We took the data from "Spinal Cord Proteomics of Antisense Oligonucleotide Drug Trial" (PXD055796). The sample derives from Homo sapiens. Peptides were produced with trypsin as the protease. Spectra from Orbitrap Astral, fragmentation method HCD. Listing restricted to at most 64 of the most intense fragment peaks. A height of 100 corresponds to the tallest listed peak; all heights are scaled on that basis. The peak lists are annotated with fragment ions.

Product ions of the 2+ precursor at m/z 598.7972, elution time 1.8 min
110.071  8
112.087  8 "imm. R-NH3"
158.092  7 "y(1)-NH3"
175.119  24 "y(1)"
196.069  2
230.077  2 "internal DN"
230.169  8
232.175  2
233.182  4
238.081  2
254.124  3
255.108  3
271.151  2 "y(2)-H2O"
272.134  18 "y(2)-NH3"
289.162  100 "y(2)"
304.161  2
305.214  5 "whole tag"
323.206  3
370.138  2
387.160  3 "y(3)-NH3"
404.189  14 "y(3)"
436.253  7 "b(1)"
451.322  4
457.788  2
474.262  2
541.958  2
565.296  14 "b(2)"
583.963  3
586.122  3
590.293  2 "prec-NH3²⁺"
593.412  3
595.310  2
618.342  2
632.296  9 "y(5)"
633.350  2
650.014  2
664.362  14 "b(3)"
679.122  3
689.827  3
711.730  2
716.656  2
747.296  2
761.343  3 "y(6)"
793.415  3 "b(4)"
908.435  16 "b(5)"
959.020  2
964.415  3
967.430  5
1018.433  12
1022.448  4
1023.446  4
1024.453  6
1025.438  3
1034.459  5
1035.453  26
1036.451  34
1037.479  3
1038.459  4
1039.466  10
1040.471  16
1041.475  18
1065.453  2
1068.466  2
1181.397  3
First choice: [TMTpro]-MEVEDNR
Conf.: 0.99
Formula: C42[13C]7H82N12[15N]2O18S | Calculated mass: 1195.5828 Da | Precursor mass error: -2.4 ppm | Explained intensity: 51% | Bonds covered: 6 of 6 | From protein: Aquaporin-4 (AQP4, P55087) | Protein positions: 278-284 | Taxon: Homo sapiens | Residues whose order the peaks leave open: none